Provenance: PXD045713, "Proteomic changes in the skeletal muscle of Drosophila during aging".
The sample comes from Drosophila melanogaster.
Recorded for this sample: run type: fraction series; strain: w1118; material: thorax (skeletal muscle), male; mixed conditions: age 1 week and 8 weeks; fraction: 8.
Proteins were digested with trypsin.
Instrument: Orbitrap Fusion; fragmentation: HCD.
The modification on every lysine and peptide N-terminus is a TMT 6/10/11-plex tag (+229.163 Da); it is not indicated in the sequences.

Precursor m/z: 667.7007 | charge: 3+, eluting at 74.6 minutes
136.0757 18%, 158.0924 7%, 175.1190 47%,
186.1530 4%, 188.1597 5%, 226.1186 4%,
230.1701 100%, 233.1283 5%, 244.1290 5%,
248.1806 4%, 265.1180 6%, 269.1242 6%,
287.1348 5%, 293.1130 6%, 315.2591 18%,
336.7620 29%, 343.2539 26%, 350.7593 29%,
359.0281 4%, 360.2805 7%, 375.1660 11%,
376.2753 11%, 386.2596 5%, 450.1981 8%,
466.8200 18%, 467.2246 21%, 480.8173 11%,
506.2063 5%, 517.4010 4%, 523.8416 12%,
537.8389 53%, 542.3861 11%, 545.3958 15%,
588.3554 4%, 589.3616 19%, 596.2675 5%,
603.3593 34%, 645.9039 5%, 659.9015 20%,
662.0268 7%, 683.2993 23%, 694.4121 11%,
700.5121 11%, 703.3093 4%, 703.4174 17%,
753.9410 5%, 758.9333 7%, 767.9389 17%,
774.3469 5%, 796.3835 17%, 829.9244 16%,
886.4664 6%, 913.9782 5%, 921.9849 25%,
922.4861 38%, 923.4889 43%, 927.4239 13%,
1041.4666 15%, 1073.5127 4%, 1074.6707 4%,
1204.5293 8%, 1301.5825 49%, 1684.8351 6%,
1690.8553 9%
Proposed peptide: LKPYNMLSEYER
Match confidence: 99%
Other candidates: none in contention
Modifications: only the fixed ones | Formula: C85[13C]8H147N19[15N]2O25S | Monoisotopic mass: 2000.0807 Da | Precursor mass error: -0.2 ppm | Matched intensity: 66% | Bond coverage: 10 of 11 | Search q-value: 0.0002 | Organism: Drosophila melanogaster | Observed mass: 2000.080 Da | Residues whose order the peaks leave open: Y10-E11
Peak labels:
y1 175.1190
y3 467.2246
y4 596.2675
y5 683.2993
y6 796.3835
y7 927.4239
y8 1041.4666
y9 1204.5293
y10 1301.5825
y11++ 829.9244
b1 343.2539
b2 700.5121
b2++ 350.7593
b4++ 480.8173
b5 1074.6707
b5++ 537.8389
b6++ 603.3593
b7++ 659.9015
b8++ 703.4174
b9++ 767.9389
y1-NH3 158.0924
y2-NH3 287.1348
y3-NH3 450.1981
b8-H2O++ 694.4121
b9-H2O++ 758.9333
a1 315.2591
prec-NH3+++ 662.0268
int EY-CO 265.1180
int EY 293.1130
int PYN 375.1660
int PYNM 506.2063
imm(Y) 136.0757
intact tag 230.1701